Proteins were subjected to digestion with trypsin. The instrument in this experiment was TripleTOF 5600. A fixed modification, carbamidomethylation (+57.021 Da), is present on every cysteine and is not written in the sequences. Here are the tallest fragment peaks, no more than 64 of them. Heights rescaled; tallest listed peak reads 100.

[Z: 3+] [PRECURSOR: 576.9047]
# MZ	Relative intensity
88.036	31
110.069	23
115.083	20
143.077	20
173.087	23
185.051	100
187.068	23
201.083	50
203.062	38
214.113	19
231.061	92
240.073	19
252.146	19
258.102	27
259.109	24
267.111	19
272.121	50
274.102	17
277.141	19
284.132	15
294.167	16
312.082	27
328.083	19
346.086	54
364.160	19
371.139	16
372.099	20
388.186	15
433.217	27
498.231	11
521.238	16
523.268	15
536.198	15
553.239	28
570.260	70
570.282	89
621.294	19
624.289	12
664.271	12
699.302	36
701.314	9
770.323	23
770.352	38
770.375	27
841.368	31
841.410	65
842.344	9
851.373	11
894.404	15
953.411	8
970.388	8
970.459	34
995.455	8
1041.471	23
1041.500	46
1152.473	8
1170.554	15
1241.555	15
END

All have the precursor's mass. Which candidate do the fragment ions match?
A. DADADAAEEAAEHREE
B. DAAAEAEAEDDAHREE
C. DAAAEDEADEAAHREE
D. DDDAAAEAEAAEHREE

DDDAAAEAEAAEHREE, option D. b and y ions matched in the spectrum: 6 for A, 2 for B, 3 for C and 9 for D.

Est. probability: 99%
What each peak is: [(110.069, "H immonium"), (231.061, "b2"), (328.083, "b3-H2O"), (346.086, "b3"), (521.238, "y9++"), (553.239, "y4-NH3"), (570.260, "y4"), (699.302, "y5"), (770.352, "y6"), (841.368, "y7"), (953.411, "y8-NH3"), (1041.471, "y9"), (1152.473, "y10-H2O"), (1241.555, "y11")]